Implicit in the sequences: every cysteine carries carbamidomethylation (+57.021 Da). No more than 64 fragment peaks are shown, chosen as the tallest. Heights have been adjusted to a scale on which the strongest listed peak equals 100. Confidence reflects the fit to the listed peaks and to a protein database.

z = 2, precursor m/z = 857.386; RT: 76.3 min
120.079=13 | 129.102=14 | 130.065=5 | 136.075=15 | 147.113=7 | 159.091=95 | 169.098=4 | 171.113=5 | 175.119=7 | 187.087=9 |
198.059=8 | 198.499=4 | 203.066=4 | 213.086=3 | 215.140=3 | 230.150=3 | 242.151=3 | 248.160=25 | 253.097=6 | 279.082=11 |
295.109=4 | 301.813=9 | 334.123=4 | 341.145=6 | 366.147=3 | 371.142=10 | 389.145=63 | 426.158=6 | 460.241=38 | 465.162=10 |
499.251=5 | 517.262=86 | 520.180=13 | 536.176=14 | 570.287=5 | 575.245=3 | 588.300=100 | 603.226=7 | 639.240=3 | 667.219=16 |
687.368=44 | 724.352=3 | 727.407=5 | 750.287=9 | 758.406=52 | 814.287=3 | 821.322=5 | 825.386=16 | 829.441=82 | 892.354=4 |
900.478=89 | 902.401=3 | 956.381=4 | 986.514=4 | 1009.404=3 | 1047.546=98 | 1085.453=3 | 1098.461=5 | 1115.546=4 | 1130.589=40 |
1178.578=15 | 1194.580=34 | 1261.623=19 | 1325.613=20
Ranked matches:
1. SDWMM(ox)FAAAVAGPDTK, 0.75
2. SDWM(ox)MFAAAVAGPDTK, 0.25
Species: Sordaria macrospora | Observed mass: 1712.757 Da
Peaks accounted for for the first candidate: 147.11 y1 | 248.16 y2 | 460.24 y4 | 517.26 y5 | 588.30 y6 | 687.37 y7 | 758.41 y8 | 829.44 y9 | 900.48 y10 | 1047.55 y11 | 1194.58 y12 | 1325.61 y13 | 203.07 b2 | 389.15 b3 | 520.18 b4 | 667.22 b5 | 814.29 b6 | 129.10 y1-H2O | 230.15 y2-H2O | 499.25 y5-H2O | 570.29 y6-H2O | 1130.59 y12-CH4SO | 1261.62 y13-CH4SO | 603.23 b5-CH4SO | 750.29 b6-CH4SO | 825.39 precursor-CH4SO++ | 171.11 AV internal | 213.09 PD internal | 242.15 AAV internal | 279.08 MM(ox) internal | 295.11 M(ox)F internal | 341.15 AGPD internal | 366.15 M(ox)FA internal | 465.16 WMM(ox) internal | 120.08 immonium F | 159.09 immonium W

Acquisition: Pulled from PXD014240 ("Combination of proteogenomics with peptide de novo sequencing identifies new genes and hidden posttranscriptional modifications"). The origin of the sample is Sordaria macrospora. The sample: strain: R19027 (wild type); genotype: wild type; genome: PRJNA391581; material: mycelium; time: 7 days; medium: BMM liquid medium; method: trypsin digestion, pH 8. Digestion was done with trypsin.